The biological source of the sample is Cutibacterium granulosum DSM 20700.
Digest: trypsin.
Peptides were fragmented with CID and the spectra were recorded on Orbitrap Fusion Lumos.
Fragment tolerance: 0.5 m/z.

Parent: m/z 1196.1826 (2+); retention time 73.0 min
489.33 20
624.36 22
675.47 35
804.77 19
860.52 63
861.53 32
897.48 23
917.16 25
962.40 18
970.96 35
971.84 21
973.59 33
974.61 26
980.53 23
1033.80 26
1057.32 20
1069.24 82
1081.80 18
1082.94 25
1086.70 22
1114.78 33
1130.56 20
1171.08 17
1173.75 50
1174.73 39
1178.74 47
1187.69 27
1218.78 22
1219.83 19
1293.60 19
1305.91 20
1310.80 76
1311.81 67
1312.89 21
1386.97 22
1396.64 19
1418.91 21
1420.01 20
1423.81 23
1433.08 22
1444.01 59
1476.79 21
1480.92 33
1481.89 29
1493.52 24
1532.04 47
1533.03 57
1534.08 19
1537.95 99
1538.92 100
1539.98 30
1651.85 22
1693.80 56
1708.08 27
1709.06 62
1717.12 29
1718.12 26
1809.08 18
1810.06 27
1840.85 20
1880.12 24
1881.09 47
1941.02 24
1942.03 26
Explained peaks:
489.33,y4
675.47,y5
860.52,y7
861.53,y7 13C
973.59,y8
974.61,y8 13C
1033.80,y20++
1081.80,b12
1086.70,y9
1173.75,y10
1174.73,y10 13C
1218.78,b13
1219.83,b13 13C
1305.91,b14
1310.80,y11
1311.81,y11 13C
1418.91,b15
1420.01,b15 13C
1423.81,y12
1480.92,y13
1481.89,y13 13C
1532.04,b16
1537.95,y14
1538.92,y14 13C
1708.08,y16
1717.12,b18
1718.12,b18 13C
1809.08,y17
1880.12,y18
Best match: LIVSVATGIGGLHSLLGQWDVQK
Probability: 90%
Formula: C109H179N29O31 | Error: +7.7 ppm | Bond coverage: 14 of 22